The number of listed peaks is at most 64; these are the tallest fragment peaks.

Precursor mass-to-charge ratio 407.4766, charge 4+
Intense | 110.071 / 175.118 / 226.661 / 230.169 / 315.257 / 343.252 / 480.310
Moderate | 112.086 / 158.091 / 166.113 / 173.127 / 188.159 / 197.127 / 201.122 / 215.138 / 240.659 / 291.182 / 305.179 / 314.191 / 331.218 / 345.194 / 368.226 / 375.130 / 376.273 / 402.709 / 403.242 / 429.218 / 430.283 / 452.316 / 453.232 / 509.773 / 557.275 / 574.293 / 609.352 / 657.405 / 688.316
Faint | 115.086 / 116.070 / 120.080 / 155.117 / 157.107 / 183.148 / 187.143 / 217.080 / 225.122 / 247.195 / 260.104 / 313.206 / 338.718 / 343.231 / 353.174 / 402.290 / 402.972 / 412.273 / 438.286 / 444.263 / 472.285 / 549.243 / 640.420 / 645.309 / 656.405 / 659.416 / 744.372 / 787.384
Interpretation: [TMT6plex]-LHELTVMQDRR
Probability: 0.99
Mods: a TMT 6/10/11-plex tag on the N-terminus
Share of listed intensity explained: 80%
Bond coverage: 8 of 10
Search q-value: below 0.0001
Order not fixed by the main ion series: M7-D9
Interpreted peaks:
mz,ion
110.071,imm(H)
112.086,imm(R-NH3)
157.107,y1-H2O
158.091,y1-NH3
166.113,y2++
173.127,int. TV-CO
175.118,y1
187.143,int. LT-CO
197.127,int. LT-H2O
201.122,int. TV
215.138,int. LT
230.169,intact tag
240.659,b2++
260.104,int. MQ
305.179,b3++
313.206,y2-H2O
314.191,y2-NH3
315.257,a1
331.218,y2
343.252,b1
353.174,y5++
375.130,int. MQD
402.709,y6++
402.972,precursor-H2O++++
403.242,b5-H2O++
429.218,y3-NH3
452.316,a2
453.232,y7++
480.310,b2
509.773,y8++
557.275,y4-NH3
574.293,y9++
609.352,b3
688.316,y5-NH3
787.384,y6-NH3

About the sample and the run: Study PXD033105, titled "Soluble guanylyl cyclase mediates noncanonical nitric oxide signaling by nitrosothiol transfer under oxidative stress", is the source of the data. The study covers Mus musculus and Rattus norvegicus. The enzyme used for digestion was trypsin. Instrument used: Q Exactive HF.